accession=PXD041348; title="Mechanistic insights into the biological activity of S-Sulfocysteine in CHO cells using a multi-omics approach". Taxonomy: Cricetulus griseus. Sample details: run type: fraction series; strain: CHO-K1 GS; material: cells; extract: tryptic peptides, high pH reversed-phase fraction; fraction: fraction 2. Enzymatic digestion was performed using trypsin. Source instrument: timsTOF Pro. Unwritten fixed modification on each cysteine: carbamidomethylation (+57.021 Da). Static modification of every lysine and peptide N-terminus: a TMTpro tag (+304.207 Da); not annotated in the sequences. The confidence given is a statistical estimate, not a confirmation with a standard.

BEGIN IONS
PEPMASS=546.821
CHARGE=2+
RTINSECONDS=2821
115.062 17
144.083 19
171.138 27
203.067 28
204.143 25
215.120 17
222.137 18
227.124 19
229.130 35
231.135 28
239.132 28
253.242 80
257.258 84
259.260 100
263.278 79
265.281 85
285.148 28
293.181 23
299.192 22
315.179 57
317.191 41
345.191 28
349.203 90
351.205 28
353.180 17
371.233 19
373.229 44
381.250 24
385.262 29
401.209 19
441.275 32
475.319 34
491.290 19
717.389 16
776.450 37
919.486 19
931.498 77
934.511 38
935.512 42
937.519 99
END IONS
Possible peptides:
1. AVVSDAAR, probability 90%
Modified residues: only the fixed ones | Elemental formula: C40[13C]7H82N12[15N]2O15 | Monoisotopic mass: 1091.6260 Da | Bonds covered: 3 of 7 | Organism: Cricetulus griseus | Precursor neutral mass: 1091.627 Da | Order not fixed by the main ion series: V3-D5, A6-R8
Interpreted peaks: y2-NH3 229.130; y3 317.191; b2 475.319; y7 717.389; b5 776.450